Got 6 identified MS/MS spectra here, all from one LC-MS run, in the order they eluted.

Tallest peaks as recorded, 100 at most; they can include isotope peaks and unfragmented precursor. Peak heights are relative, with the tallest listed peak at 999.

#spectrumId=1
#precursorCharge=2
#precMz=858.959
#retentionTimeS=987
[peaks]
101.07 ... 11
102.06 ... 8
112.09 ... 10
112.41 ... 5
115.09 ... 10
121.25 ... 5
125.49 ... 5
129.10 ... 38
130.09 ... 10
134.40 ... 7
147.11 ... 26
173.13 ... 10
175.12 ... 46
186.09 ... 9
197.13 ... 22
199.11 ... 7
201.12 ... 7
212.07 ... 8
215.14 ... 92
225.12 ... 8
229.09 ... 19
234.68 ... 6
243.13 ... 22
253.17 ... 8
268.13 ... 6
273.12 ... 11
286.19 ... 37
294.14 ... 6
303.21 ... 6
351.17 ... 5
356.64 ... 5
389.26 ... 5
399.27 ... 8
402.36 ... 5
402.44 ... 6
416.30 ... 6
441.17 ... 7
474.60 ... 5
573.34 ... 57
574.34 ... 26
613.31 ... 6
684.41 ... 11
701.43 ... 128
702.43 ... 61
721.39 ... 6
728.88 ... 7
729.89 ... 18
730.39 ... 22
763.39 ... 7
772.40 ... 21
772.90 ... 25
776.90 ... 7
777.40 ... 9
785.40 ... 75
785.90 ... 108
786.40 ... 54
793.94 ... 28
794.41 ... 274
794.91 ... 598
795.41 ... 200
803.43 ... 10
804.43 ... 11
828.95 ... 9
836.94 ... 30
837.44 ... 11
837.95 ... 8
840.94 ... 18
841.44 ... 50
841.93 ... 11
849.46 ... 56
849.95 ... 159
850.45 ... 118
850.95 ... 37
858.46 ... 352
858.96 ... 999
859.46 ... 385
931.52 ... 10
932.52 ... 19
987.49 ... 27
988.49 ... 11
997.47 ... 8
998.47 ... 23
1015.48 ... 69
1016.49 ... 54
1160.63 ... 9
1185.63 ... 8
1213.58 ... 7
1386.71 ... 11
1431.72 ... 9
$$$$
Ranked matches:
* ELSGQNRTEPTSIRK selected as M+1 - 0.99
Intensity explained: 59%
Ion assignments: 101.07 is imm Q | 102.06 is a1 | 112.09 is imm R-NH3 | 129.10 is y1-H2O | 130.09 is y1-NH3 | 147.11 is y1 | 215.14 is a2 | 225.12 is b2-H2O | 243.13 is b2 | 273.12 is internal SGQ | 286.19 is y2-NH3 | 303.21 is y2 | 399.27 is y3-NH3 | 416.30 is y3 | 701.43 is y6 | 702.43 is y6 isotope | 728.88 is y13-NH3(2+) | 793.94 is y14(2+) | 849.46 is parent-H2O(2+) | 849.95 is parent-NH3(2+) | 850.45 is parent-NH3(2+) isotope | 850.95 is parent-NH3(2+) 2nd isotope | 858.46 is parent(2+) | 858.96 is parent(2+) isotope | 859.46 is parent(2+) 2nd isotope | 931.52 is y8 | 932.52 is y8 isotope | 987.49 is a9 | 988.49 is a9 isotope | 997.47 is b9-H2O | 998.47 is b9-H2O isotope | 1015.48 is b9 | 1016.49 is b9 isotope | 1213.58 is b11

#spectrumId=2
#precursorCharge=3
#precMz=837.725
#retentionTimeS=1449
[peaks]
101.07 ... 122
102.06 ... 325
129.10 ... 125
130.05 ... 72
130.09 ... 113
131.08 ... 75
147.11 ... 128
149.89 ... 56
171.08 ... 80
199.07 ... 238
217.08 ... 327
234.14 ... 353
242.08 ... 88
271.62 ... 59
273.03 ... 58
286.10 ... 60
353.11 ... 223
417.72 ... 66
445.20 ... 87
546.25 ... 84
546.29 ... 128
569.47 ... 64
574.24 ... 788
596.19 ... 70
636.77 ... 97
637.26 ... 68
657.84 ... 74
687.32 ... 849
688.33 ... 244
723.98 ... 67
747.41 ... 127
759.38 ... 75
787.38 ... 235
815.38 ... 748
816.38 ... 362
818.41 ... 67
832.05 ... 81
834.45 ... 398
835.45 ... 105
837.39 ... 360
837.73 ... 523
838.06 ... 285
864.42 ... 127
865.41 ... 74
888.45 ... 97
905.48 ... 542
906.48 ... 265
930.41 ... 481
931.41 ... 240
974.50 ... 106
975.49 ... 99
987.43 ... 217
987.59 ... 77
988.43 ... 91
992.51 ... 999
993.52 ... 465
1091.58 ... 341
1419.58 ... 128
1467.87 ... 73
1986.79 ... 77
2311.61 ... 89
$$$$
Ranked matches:
* RC(cam)QEIQN(deam)GSESEVSASQRTQSK selected as M+1 - 0.90
Intensity explained: 85%
Ion assignments: 101.07 is imm Q | 102.06 is imm E | 129.10 is y1-H2O | 130.09 is y1-NH3 | 147.11 is y1 | 199.07 is internal SE-H2O | 217.08 is internal SE | 234.14 is y2 | 417.72 is y7(2+) | 445.20 is b3 | 546.25 is a4 | 546.29 is y10(2+) | 574.24 is b4 | 636.77 is b11-H2O(2+) | 637.26 is b11-NH3(2+) | 687.32 is b5 | 688.33 is b5 isotope | 747.41 is y6 | 815.38 is b6 | 816.38 is b6 isotope | 834.45 is y7 | 835.45 is y7 isotope | 837.39 is parent(3+) | 837.73 is parent(3+) isotope | 838.06 is parent(3+) 2nd isotope | 888.45 is y8-NH3 | 905.48 is y8 | 906.48 is y8 isotope | 930.41 is b7 | 931.41 is b7 isotope | 974.50 is y9-H2O | 975.49 is y9-NH3 | 987.43 is b8 | 988.43 is b8 isotope | 992.51 is y9 | 993.52 is y9 isotope | 1091.58 is y10 | 1419.58 is b12

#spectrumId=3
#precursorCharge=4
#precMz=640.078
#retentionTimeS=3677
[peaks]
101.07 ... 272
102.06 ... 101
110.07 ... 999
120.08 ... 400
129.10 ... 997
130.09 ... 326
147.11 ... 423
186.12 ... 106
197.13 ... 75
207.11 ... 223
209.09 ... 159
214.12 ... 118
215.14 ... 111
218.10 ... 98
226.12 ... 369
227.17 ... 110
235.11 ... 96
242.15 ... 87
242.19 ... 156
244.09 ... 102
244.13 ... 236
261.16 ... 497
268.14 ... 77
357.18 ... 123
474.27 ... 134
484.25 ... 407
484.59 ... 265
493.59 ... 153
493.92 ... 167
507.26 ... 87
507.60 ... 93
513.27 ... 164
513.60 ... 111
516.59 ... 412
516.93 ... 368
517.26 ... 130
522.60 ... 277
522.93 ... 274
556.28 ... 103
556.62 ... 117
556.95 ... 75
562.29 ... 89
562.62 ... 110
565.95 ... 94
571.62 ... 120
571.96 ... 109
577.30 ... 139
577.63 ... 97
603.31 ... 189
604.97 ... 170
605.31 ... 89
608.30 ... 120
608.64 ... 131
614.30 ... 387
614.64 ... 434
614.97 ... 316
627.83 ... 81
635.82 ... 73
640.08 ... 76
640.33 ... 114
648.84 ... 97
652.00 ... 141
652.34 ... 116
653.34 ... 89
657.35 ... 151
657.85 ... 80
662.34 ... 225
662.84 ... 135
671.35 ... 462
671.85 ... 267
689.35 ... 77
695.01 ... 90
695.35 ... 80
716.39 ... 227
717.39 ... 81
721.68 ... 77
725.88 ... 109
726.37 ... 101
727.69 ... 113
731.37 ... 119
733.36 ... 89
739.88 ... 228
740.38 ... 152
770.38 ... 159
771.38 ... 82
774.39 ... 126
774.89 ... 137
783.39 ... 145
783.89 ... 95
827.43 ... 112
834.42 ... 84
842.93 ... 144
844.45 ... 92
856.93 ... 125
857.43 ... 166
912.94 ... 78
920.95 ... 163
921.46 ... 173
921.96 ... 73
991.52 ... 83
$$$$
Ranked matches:
* QREQLDRIQSSHSFQLENVNK selected as M+1 - 0.99
Intensity explained: 66%
Ion assignments: 101.07 is a1 | 102.06 is imm E | 110.07 is imm H | 120.08 is imm F | 129.10 is y1-H2O | 130.09 is y1-NH3 | 147.11 is y1 | 186.12 is internal NV-CO | 207.11 is internal SF-CO | 214.12 is internal NV | 235.11 is internal SF | 242.15 is internal QL | 244.09 is internal EN | 244.13 is y2-NH3 | 261.16 is y2 | 268.14 is b2-NH3 | 357.18 is internal QLD | 474.27 is y4 | 493.59 is b12(3+) | 493.92 is b12(3+) isotope | 522.60 is b13(3+) | 522.93 is b13(3+) isotope | 571.62 is b14(3+) | 571.96 is b14(3+) isotope | 603.31 is y5 | 614.30 is b15(3+) | 614.64 is b15(3+) isotope | 614.97 is b15(3+) 2nd isotope | 627.83 is b10(2+) | 652.00 is b16(3+) | 652.34 is b16(3+) isotope | 662.34 is b11-H2O(2+) | 662.84 is b11-H2O(2+) isotope | 671.35 is b11(2+) | 671.85 is b11(2+) isotope | 695.01 is b17(3+) | 695.35 is b17(3+) isotope | 716.39 is y6 | 731.37 is b12-NH3(2+) | 739.88 is b12(2+) | 740.38 is b12(2+) isotope | 770.38 is b6 | 771.38 is b6 isotope | 774.39 is b13-H2O(2+) | 774.89 is b13-H2O(2+) isotope | 783.39 is b13(2+) | 783.89 is b13(2+) isotope | 827.43 is y7-NH3 | 844.45 is y7 | 856.93 is b14(2+) | 857.43 is b14(2+) isotope | 920.95 is b15(2+) | 921.46 is b15(2+) isotope | 921.96 is b15(2+) 2nd isotope | 991.52 is y8

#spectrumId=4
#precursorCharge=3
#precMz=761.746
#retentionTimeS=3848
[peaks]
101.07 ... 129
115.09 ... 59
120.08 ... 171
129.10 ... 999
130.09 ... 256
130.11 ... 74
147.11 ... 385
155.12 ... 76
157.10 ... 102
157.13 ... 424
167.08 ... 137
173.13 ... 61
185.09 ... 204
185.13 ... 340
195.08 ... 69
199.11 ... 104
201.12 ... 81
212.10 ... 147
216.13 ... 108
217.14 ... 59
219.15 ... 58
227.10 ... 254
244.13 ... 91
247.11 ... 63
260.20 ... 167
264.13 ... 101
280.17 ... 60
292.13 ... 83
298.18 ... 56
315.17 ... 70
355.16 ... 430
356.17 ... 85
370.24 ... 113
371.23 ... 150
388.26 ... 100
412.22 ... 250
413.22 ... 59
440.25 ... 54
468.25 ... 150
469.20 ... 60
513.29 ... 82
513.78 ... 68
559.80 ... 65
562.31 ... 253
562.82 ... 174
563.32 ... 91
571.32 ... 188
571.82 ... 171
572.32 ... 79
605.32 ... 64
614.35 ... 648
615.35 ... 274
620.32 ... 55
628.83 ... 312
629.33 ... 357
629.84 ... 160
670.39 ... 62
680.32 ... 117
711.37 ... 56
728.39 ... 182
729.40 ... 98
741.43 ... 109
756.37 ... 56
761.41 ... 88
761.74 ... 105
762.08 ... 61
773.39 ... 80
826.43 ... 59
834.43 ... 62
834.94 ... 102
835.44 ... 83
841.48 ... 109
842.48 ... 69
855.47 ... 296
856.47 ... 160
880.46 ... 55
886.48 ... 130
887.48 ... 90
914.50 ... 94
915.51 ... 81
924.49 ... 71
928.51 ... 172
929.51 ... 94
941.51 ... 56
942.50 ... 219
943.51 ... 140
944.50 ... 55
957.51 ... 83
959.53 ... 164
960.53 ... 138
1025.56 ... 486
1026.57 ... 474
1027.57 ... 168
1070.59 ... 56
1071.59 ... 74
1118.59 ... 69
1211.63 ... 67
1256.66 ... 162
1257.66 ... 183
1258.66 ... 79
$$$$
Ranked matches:
* LAISREANSKADPSLNPEQLK selected as M+2 - 0.99
Intensity explained: 84%
Ion assignments: 101.07 is imm Q | 129.10 is y1-H2O | 130.09 is y1-NH3 | 130.11 is y1-H2O isotope | 147.11 is y1 | 157.10 is internal PS-CO | 157.13 is a2 | 167.08 is internal PS-H2O | 173.13 is internal IS-CO | 185.09 is internal PS | 185.13 is b2 | 199.11 is internal PE-CO | 201.12 is internal IS | 212.10 is internal NP | 216.13 is internal SK | 227.10 is internal PE | 260.20 is y2 | 280.17 is internal PSL-H2O | 298.18 is internal PSL | 315.17 is internal KAD | 355.16 is internal PEQ | 356.17 is internal PEQ isotope | 370.24 is y3-H2O | 371.23 is y3-NH3 | 388.26 is y3 | 412.22 is internal KADP | 413.22 is internal KADP isotope | 468.25 is internal PEQL | 469.20 is internal NPEQ | 513.29 is y9(2+) | 513.78 is y9(2+) isotope | 562.31 is b11-H2O(2+) | 562.82 is b11-H2O(2+) isotope | 563.32 is b11-H2O(2+) 2nd isotope | 571.32 is b11(2+) | 571.82 is b11(2+) isotope | 572.32 is b11(2+) 2nd isotope | 614.35 is y5 | 615.35 is y5 isotope | 620.32 is b12-NH3(2+) | 628.83 is b12(2+) | 629.33 is b12(2+) isotope | 629.84 is b12(2+) 2nd isotope | 670.39 is b6 | 711.37 is y6-NH3 | 728.39 is y6 | 729.40 is y6 isotope | 741.43 is b7 | 834.43 is b16(2+) | 834.94 is b16(2+) isotope | 835.44 is b16(2+) 2nd isotope | 841.48 is y7 | 842.48 is y7 isotope | 855.47 is b8 | 856.47 is b8 isotope | 914.50 is a9 | 915.51 is a9 isotope | 924.49 is b9-H2O | 928.51 is y8 | 929.51 is y8 isotope | 942.50 is b9 | 943.51 is b9 isotope | 944.50 is b9 2nd isotope | 1025.56 is y9 | 1026.57 is y9 isotope | 1027.57 is y9 2nd isotope | 1070.59 is b10 | 1071.59 is b10 isotope | 1211.63 is y11 | 1256.66 is b12 | 1257.66 is b12 isotope | 1258.66 is b12 2nd isotope

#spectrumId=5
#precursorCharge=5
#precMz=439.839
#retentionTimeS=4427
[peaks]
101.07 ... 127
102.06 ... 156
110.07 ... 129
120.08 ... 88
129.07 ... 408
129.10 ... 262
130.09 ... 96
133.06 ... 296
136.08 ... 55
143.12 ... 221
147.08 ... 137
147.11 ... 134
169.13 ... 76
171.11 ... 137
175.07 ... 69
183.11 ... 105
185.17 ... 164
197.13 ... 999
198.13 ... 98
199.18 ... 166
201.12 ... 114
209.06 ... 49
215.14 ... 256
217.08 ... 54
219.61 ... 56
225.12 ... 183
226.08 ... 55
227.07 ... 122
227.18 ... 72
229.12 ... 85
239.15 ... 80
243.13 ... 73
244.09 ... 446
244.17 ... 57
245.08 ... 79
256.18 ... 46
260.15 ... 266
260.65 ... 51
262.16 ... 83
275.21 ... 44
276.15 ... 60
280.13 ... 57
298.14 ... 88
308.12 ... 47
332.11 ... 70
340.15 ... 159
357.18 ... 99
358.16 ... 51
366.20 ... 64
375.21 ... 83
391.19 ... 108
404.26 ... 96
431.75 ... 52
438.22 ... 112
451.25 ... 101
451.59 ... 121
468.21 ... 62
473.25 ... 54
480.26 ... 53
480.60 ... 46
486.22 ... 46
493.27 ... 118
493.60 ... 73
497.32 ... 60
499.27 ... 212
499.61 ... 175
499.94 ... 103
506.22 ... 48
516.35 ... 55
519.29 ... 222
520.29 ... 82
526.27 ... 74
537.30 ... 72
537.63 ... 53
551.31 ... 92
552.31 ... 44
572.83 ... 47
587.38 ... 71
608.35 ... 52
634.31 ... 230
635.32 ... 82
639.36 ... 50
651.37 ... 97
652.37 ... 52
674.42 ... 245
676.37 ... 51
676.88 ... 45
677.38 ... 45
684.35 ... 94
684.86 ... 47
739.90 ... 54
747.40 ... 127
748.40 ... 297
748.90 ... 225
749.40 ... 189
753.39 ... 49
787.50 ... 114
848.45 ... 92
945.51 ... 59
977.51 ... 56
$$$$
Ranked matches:
* EIDQVIGSHRLPTLDDRTK selected as M+2 - 0.99
Intensity explained: 42%
Ion assignments: 101.07 is imm Q | 102.06 is a1 | 110.07 is imm H | 129.10 is y1-H2O | 130.09 is y1-NH3 | 147.11 is y1 | 215.14 is a2 | 225.12 is b2-H2O | 243.13 is b2 | 260.15 is y4(2+) | 260.65 is y4(2+) isotope | 340.15 is b3-H2O | 357.18 is internal IDQ | 358.16 is b3 | 404.26 is y3 | 438.22 is internal GSHR | 451.25 is y11(3+) | 451.59 is y11(3+) isotope | 468.21 is b4-H2O | 473.25 is y8(2+) | 480.26 is y12(3+) | 480.60 is y12(3+) isotope | 486.22 is b4 | 499.27 is y13(3+) | 499.61 is y13(3+) isotope | 499.94 is y13(3+) 2nd isotope | 519.29 is y4 | 520.29 is y4 isotope | 634.31 is y5 | 635.32 is y5 isotope | 676.37 is y11(2+) | 676.88 is y11(2+) isotope | 677.38 is y11(2+) 2nd isotope | 747.40 is y6 | 748.40 is y13(2+) | 748.90 is y13(2+) isotope | 749.40 is y13(2+) 2nd isotope | 848.45 is y7 | 945.51 is y8

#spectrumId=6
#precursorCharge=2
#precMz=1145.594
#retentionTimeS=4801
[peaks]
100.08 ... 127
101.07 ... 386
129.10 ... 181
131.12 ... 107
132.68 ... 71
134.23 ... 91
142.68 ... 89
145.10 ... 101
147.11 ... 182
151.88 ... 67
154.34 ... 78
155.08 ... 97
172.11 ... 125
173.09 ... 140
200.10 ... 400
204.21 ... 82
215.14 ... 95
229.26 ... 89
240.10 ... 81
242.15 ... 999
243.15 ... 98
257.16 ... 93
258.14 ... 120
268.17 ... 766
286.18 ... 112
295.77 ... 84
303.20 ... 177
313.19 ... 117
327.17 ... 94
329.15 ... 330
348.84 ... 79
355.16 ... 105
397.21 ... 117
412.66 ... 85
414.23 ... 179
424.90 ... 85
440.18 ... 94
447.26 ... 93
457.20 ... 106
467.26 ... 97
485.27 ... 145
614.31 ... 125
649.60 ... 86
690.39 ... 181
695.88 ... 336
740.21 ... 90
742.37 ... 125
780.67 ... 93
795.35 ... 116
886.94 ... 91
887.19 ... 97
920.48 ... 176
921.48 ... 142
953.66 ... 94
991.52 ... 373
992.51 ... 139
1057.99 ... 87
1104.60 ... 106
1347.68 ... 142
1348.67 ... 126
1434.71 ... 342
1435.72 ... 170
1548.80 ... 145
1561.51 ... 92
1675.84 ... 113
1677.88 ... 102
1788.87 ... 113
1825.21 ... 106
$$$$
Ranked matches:
* ATLQAEQLSNELATERSTAQK selected as M+1 - 0.99
Intensity explained: 49%
Ion assignments: 101.07 is imm Q | 129.10 is y1-H2O | 145.10 is a2 | 147.11 is y1 | 155.08 is b2-H2O | 173.09 is b2 | 257.16 is y2-H2O | 258.14 is y2-NH3 | 268.17 is b3-H2O | 286.18 is b3 | 313.19 is internal LQA | 329.15 is internal QAE | 397.21 is b4-NH3 | 414.23 is b4 | 447.26 is y4 | 457.20 is internal QAEQ | 467.26 is b5-H2O | 485.27 is b5 | 614.31 is b6 | 690.39 is y6 | 742.37 is b7 | 920.48 is y8 | 921.48 is y8 isotope | 991.52 is y9 | 992.51 is y9 isotope | 1104.60 is y10 | 1347.68 is y12 | 1434.71 is y13

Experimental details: The sample is from Mus musculus. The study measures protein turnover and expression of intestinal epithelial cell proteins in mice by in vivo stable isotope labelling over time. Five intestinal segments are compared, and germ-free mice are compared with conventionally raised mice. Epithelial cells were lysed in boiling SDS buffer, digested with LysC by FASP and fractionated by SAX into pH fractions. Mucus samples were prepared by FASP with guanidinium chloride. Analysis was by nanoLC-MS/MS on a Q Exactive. The sample: fraction: SAX fraction pH 11. Fragmentation mode: HCD.